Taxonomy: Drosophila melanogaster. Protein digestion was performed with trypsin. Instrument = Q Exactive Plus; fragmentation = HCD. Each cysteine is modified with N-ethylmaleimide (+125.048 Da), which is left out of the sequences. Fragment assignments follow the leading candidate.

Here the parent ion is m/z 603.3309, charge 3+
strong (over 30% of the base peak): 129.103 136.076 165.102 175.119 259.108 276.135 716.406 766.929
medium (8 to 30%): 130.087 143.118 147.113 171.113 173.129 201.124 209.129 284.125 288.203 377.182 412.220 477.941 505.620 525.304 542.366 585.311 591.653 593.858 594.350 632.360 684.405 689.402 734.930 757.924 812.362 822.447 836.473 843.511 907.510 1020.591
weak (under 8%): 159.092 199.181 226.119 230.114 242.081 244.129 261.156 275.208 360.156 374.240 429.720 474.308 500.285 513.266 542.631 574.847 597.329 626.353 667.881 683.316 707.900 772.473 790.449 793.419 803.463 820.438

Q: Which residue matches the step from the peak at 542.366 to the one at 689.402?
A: A residue mass of 147.035, that of methionine (M) with oxidation, matches the observed gap of 147.036.

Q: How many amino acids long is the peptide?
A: Number of residues: 16.

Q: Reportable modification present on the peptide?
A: Yes, record oxidation on M11.

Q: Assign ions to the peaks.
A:
| m/z | ion |
|---|---|
| 129.103 | y1-H2O |
| 130.087 | y1-NH3 |
| 147.113 | y1 |
| 230.114 | internal QT |
| 244.129 | internal DK |
| 259.108 | b2-NH3 |
| 275.208 | y2 |
| 276.135 | b2 |
| 284.125 | internal PAD |
| 360.156 | b3-NH3 |
| 377.182 | b3 |
| 412.220 | internal PADK |
| 477.941 | y13(3+) |
| 525.304 | internal PADKL |
| 542.366 | y5 |
| 574.847 | y10(2+) |
| 597.329 | prec-H2O(3+) |
| 632.360 | y11(2+) |
| 667.881 | y12(2+) |
| 684.405 | y13-CH4SO(2+) |
| 689.402 | y6 |
| 716.406 | y13(2+) |
| 734.930 | y14-CH4SO(2+) |
| 757.924 | y14-H2O(2+) |
| 766.929 | y14(2+) |
| 772.473 | y7-CH4SO |
| 836.473 | y7 |
| 843.511 | y8-CH4SO |
| 907.510 | y8 |
| 1020.591 | y9 |

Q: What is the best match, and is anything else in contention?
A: FQTPADKLAFM[+15.9949]GPLKK
Posterior probability: 0.99
Alternative assignments: n/a